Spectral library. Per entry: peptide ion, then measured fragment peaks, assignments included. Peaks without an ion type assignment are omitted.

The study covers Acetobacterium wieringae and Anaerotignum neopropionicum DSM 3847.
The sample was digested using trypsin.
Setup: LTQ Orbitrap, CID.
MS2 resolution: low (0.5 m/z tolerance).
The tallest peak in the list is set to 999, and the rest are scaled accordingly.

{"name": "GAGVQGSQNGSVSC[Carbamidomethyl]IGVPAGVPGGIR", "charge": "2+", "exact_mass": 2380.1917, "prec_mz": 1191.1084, "mz": [499.42, 500.49, 655.54, 656.51, 823.50, 824.52, 922.61, 979.63, 980.56, 1024.37, 1025.42, 1042.42, 1092.60, 1093.52, 1129.57, 1252.77, 1253.73, 1339.76, 1340.67, 1402.50, 1403.50, 1438.73, 1439.89, 1540.63, 1541.67, 1558.63, 1559.62, 1582.95, 1696.86, 1698.03, 1864.85, 1882.83, 1883.91, 1969.23, 1970.06], "I": [224, 20, 51, 10, 999, 194, 38, 168, 40, 26, 29, 29, 33, 11, 12, 38, 15, 107, 41, 40, 17, 24, 11, 228, 191, 374, 135, 28, 34, 19, 77, 220, 144, 21, 11], "ion": ["y5", "y5 iso1", "y7", "y7 iso1", "y9", "y9 iso1", "y10", "y11", "y11 iso1", "b12-H2O", "b12-NH3", "b12", "y12", "y12 iso1", "b13", "y13", "y13 iso1", "y14", "y14 iso1", "b15", "b15 iso1", "y15", "y15 iso1", "b17-H2O", "b17-H2O iso1", "b17", "b17 iso1", "y17", "y18", "y18 iso1", "b21-H2O", "b21", "b21 iso1", "y21", "y21 iso1"]}
Assignment confidence: 99%

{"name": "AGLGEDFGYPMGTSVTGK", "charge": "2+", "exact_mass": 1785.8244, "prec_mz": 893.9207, "mz": [410.25, 491.33, 649.41, 672.36, 729.33, 747.17, 762.24, 773.35, 877.43, 878.56, 882.42, 884.86, 1097.74, 1120.55, 1244.60, 1245.52, 1359.52], "I": [44, 58, 93, 26, 62, 38, 34, 45, 999, 67, 46, 41, 159, 41, 150, 52, 47], "ion": ["b5-H2O", "y5", "y7", "b7-H2O", "b8-H2O", "b8", "y8-H2O", "y15^2", "y9", "y9 iso1", "a9", "p-H2O^2", "y11", "b11-H2O", "y12", "y12 iso1", "y13"]}
Assignment confidence: 99%

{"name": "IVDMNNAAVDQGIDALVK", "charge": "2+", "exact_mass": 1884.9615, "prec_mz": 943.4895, "mz": [300.03, 328.27, 430.40, 545.32, 687.12, 715.55, 741.23, 758.33, 826.44, 828.56, 837.60, 843.63, 928.59, 958.56, 1057.47, 1128.79, 1171.49, 1199.70, 1313.55, 1409.84, 1427.64, 1456.44, 1509.66, 1527.70, 1640.57, 1673.85, 1739.77], "I": [55, 48, 110, 399, 98, 193, 314, 303, 76, 234, 130, 424, 319, 643, 999, 793, 103, 694, 225, 79, 179, 118, 120, 235, 100, 60, 157], "ion": ["a3", "b3", "y4", "y5", "b6", "y7", "b7-NH3", "b7", "y8-NH3", "y16-H2O^2", "y16^2", "y8", "b9", "y9", "y10", "y11", "b11", "y12", "y13", "y14-H2O", "y14", "b14", "b15-H2O", "b15", "b16", "y16", "b17"]}
Assignment confidence: 99%

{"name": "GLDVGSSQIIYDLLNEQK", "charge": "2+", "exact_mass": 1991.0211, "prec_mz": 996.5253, "mz": [386.23, 518.24, 631.38, 744.51, 839.16, 853.85, 859.47, 911.55, 970.63, 1022.37, 1133.41, 1135.45, 1248.42, 1343.43, 1361.50, 1376.69, 1474.49, 1570.70, 1588.52, 1607.71, 1828.66, 1845.85], "I": [57, 395, 244, 175, 172, 128, 494, 66, 445, 999, 403, 955, 459, 107, 129, 58, 776, 84, 374, 306, 71, 123], "ion": ["y3-H2O", "y4", "y5", "y6", "b9-H2O", "y15^2", "y7", "y16^2", "b10", "y8", "b11", "y9", "b12 or y10", "b13-H2O", "b13", "y11", "b14", "b15-H2O", "b15", "y14", "b17-NH3", "b17"]}
Assignment confidence: 99%

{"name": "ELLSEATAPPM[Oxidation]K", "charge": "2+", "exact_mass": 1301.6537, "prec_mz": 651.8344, "mz": [488.28, 554.24, 559.32, 625.26, 643.03, 726.24, 731.36, 744.32, 860.54, 947.45, 1060.54], "I": [999, 14, 63, 33, 43, 30, 57, 23, 26, 43, 28], "ion": ["y4", "b5-H2O", "y5", "b6-H2O", "p-H2O^2", "b7-H2O", "y7", "b7", "y8", "y9", "y10"]}
Assignment confidence: 99%